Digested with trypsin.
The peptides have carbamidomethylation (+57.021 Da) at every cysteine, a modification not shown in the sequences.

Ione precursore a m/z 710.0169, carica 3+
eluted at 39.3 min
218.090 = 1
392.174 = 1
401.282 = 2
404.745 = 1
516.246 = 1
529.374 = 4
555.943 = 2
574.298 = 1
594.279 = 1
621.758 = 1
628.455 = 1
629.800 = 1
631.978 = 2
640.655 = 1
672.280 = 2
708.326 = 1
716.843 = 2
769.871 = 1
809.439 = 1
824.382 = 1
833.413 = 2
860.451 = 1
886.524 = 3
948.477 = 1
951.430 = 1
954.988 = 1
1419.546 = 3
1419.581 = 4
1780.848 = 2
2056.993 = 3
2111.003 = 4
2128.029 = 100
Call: AYLDKDYEEDEEVKIIR
Confidence in the match: fairly confident, 90%
Modifications: none
Calculated monoisotopic mass: 2127.0372 Da
Error: -3.9 ppm
Bond coverage: 8 of 16
Observed mass: 2127.029 Da
Order not shown by the fragments: K5-D10, I15-R17
Explained peaks:
218.090 = 1 none
392.174 = 1 none
401.282 = 2 y3+
404.745 = 1 none
516.246 = 1 none
529.374 = 4 y4+
555.943 = 2 none
574.298 = 1 none
594.279 = 1 none
621.758 = 1 b10++
628.455 = 1 y5+
629.800 = 1 none
631.978 = 2 y15+++
640.655 = 1 none
672.280 = 2 none
708.326 = 1 none
716.843 = 2 none
769.871 = 1 none
809.439 = 1 none
824.382 = 1 none
833.413 = 2 y13++
860.451 = 1 none
886.524 = 3 y7+
948.477 = 1 none
951.430 = 1 none
954.988 = 1 none
1419.546 = 3 none
1419.581 = 4 none
1780.848 = 2 y14+
2056.993 = 3 y16+
2111.003 = 4 none
2128.029 = 100 precursor+